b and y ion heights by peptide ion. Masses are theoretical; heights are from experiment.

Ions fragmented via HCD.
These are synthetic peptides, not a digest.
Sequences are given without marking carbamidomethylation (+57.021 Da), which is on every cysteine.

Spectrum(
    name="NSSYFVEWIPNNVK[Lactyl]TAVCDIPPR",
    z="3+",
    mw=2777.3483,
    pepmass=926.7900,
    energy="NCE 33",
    ms2={175.119: (1592, "y1"), 202.082: (1370, "b2"), 272.172: (1174, "y2"), 289.114: (331, "b3"), 369.224: (10000, "y3"), 452.178: (426, "b4"), 482.309: (4460, "y4"), 597.336: (1072, "y5"), 599.246: (615, "b5"), 698.314: (547, "b6"), 826.925: (147, "y14^2"), 827.357: (518, "b7"), 926.449: (136, "b15^2"), 1011.502: (97, "b17^2"), 1013.436: (924, "b8"), 1126.520: (956, "b9"), 1223.573: (60, "b10"), 1451.659: (65, "b12"), 1550.727: (82, "b13")}
)

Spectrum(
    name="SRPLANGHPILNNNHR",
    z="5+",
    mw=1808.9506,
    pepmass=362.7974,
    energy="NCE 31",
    ms2={156.593: (311, "y2^2"), 175.119: (7051, "y1"), 213.614: (556, "y3^2"), 227.642: (112, "b4^2"), 244.140: (4199, "b2"), 263.161: (717, "b5^2"), 270.635: (188, "y4^2"), 312.178: (1694, "y2"), 326.514: (446, "y8^3"), 327.657: (72, "y5^2"), 372.200: (2311, "y9^3"), 384.199: (1174, "y6^2"), 391.207: (3616, "y10^3"), 426.221: (867, "y3"), 440.741: (202, "y7^2"), 454.277: (10000, "b4"), 489.267: (7700, "y8^2"), 540.264: (3567, "y4"), 545.954: (445, "b15^3"), 557.797: (1274, "y9^2"), 586.308: (407, "y10^2"), 654.307: (892, "y5"), 767.391: (2316, "y6"), 818.427: (152, "b15^2"), 880.475: (563, "y7"), 977.528: (1823, "y8")}
)

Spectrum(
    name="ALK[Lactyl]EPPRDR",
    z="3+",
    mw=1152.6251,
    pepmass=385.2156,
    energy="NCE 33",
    ms2={175.119: (3257, "y1"), 185.128: (473, "b2"), 223.627: (33, "y3^2"), 272.154: (695, "y4^2"), 290.146: (359, "y2"), 320.680: (10000, "y5^2"), 385.201: (1061, "y6^2"), 385.245: (400, "b3"), 446.247: (27, "y3"), 485.259: (6431, "y7^2"), 490.264: (92, "b8^2"), 541.801: (1376, "y8^2"), 543.300: (458, "y4"), 640.353: (1230, "y5"), 769.395: (176, "y6"), 969.511: (22, "y7")}
)

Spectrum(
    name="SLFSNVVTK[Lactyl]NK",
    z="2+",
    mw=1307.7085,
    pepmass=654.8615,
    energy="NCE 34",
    ms2={147.113: (1693, "y1"), 201.123: (6182, "b2"), 261.156: (3398, "y2"), 348.192: (1487, "b3"), 435.224: (311, "b4"), 461.272: (3301, "y3"), 549.267: (268, "b5"), 562.320: (8398, "y4"), 648.335: (869, "b6"), 661.388: (10000, "y5"), 760.456: (3142, "y6"), 874.499: (3682, "y7"), 961.531: (7632, "y8"), 1108.600: (4722, "y9")}
)